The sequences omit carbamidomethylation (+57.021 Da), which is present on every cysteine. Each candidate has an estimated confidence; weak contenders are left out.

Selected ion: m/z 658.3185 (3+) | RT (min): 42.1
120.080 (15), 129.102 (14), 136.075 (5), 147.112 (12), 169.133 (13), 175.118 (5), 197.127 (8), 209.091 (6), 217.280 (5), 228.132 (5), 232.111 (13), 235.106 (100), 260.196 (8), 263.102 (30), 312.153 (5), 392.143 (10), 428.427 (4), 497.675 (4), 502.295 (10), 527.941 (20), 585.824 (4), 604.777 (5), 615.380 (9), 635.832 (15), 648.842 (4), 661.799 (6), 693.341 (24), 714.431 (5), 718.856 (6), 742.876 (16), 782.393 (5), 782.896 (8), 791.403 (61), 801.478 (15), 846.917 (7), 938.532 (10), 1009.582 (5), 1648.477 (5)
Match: DFEPVDTCAHSVLGANLK (99%)
Elemental formula: C85H133N23O29S
Calculated mass: 1971.9360 Da
Share of listed intensity explained: 85%
Bonds covered: 12 of 17
Ion assignments: 235.106 is a2+, 791.403 is y15++, 263.102 is b2+, 693.341 is y13++, 527.941 is y15+++, 742.876 is y14++, 801.478 is y8+, 120.080 is imm(F), 635.832 is y12++, 129.102 is y1-H2O+, 169.133 is internal PV-CO, 147.112 is y1+, 938.532 is y9+, 502.295 is y5+, 392.143 is b3+, 615.380 is y6+, 197.127 is internal PV, 782.896 is y15-NH3++, 260.196 is y2+, 846.917 is y16-H2O++, 312.153 is internal PVD, 1009.582 is y10+, 782.393 is y15-H2O++, 228.132 is internal NL

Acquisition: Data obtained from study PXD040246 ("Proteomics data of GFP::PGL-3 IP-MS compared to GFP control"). The sample was prepared from Caenorhabditis elegans. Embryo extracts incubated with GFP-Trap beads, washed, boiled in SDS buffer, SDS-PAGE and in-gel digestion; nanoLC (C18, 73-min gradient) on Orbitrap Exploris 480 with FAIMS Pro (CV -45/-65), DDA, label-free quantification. Digested with trypsin. Instrument: Orbitrap Exploris 480, HCD.